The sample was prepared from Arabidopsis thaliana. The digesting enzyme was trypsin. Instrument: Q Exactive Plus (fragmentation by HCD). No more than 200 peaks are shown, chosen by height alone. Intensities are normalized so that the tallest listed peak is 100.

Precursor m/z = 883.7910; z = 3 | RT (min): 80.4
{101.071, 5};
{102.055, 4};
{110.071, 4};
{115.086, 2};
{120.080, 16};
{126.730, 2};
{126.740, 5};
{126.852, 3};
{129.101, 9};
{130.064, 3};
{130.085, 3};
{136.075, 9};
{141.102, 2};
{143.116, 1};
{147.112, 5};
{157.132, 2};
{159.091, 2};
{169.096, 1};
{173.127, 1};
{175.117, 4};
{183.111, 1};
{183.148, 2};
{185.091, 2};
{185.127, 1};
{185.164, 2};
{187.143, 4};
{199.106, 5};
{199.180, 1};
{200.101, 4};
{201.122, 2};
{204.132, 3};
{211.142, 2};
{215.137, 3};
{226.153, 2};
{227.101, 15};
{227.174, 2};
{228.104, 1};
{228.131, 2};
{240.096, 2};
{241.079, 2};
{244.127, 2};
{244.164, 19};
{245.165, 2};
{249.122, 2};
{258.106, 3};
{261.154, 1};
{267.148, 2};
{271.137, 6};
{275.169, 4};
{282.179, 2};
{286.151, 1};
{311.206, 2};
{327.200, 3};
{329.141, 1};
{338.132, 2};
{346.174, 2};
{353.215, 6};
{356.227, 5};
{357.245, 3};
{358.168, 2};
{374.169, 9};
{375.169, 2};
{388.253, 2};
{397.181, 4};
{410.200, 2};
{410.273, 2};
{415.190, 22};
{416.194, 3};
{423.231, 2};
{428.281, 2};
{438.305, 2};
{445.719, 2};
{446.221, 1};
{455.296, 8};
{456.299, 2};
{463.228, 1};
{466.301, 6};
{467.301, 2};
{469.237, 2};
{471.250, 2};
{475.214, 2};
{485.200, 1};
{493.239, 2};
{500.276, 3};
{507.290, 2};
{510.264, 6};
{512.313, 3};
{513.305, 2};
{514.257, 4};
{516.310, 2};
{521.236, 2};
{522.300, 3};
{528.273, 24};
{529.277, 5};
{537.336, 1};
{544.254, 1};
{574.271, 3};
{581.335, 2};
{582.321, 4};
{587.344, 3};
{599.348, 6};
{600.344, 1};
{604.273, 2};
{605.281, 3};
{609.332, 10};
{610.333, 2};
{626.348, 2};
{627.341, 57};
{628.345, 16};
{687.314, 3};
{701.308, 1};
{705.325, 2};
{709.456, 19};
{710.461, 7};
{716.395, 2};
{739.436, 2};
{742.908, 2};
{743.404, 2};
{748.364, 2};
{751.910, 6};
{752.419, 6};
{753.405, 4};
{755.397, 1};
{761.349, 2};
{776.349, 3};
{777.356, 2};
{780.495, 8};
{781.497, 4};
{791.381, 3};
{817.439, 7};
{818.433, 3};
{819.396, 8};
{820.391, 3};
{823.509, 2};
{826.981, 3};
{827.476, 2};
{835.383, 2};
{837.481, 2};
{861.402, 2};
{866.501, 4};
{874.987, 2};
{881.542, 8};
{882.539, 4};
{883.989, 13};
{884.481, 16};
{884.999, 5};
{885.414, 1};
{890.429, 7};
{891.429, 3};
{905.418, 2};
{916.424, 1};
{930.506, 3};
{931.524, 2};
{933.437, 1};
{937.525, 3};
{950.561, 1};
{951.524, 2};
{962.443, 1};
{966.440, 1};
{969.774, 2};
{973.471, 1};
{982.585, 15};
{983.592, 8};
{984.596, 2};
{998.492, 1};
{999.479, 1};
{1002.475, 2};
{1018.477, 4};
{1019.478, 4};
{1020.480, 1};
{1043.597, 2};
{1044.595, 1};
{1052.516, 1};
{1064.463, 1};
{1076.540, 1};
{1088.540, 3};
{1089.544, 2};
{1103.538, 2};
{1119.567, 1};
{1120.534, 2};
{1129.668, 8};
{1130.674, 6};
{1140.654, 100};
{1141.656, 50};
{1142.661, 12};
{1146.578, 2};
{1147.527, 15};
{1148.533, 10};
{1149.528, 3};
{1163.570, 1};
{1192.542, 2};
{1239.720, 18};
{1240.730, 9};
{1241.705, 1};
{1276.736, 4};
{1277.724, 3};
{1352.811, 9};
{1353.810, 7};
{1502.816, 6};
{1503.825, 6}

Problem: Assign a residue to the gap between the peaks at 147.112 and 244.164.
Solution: Gap 97.052: proline (P), residue mass 97.053.

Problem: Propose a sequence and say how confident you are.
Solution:
#1 IK(gg)GYGDAAQEPEFFTTAPALAIPK: 99%

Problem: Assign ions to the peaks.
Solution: 101.071 -> Q immonium; 102.055 -> E immonium; 120.080 -> F immonium; 129.101 -> y1-H2O+; 130.085 -> y1-NH3+; 136.075 -> Y immonium; 147.112 -> y1+; 226.153 -> y2-H2O+; 244.164 -> y2+; 245.165 -> y2+ M+1; 258.106 -> internal DAA; 271.137 -> internal AAQ; 282.179 -> internal PAL; 329.141 -> internal AQE; 353.215 -> internal APAL; 356.227 -> b2+; 357.245 -> y3+; 374.169 -> internal PEF; 375.169 -> internal PEF M+1; 410.200 -> b7++; 410.273 -> y4-H2O+; 428.281 -> y4+; 445.719 -> b8++; 446.221 -> b8++ M+1; 463.228 -> internal K(gg)GY; 466.301 -> internal PALAI; 467.301 -> internal PALAI M+1; 521.236 -> internal PEFF; 574.271 -> b10++; 687.314 -> b12++; 709.456 -> y7+; 710.461 -> y7+ M+1; 742.908 -> y14-H2O++; 743.404 -> y14-NH3++; 748.364 -> b6+; 751.910 -> y14++; 780.495 -> y8+; 781.497 -> y8+ M+1; 819.396 -> b7+; 820.391 -> b7+ M+1; 881.542 -> y9+; 882.539 -> y9+ M+1; 890.429 -> b8+; 891.429 -> b8+ M+1; 962.443 -> b17-NH3++; 982.585 -> y10+; 983.592 -> y10+ M+1; 984.596 -> y10+ M+2; 1018.477 -> b9+; 1019.478 -> b9+ M+1; 1020.480 -> b9+ M+2; 1129.668 -> y11+; 1130.674 -> y11+ M+1; 1147.527 -> b10+; 1148.533 -> b10+ M+1; 1149.528 -> b10+ M+2; 1276.736 -> y12+; 1502.816 -> y14+; 1503.825 -> y14+ M+1

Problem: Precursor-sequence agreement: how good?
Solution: Theory gives m/z 883.7901; the error is then +1.0 ppm.